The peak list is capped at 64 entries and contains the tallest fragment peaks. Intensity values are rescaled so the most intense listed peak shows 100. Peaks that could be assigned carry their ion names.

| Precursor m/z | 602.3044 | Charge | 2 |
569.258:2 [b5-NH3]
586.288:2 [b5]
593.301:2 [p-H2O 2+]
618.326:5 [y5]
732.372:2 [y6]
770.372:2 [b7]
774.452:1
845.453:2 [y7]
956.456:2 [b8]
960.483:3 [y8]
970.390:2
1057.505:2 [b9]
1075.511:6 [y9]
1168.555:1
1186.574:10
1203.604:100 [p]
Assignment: KDDLNPSWTK 99%
Formula: C53H82N14O18 | Mass error: +0.9 ppm | Bonds covered: 8 of 9 | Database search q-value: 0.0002

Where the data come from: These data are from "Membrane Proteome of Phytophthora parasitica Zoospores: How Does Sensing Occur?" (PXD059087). Sample from Phytophthora nicotianae. Sample conditions: material: zoospore flagella membrane fraction; time: zoospore stage; medium: V8 liquid medium, then 2% water agar for 7 days, zoospores released in water; extract: membrane-enriched (Mem-PER), SDS-PAGE gel band in-gel tryptic digest. Digestion: trypsin. The mass spectrometer was timsTOF Pro.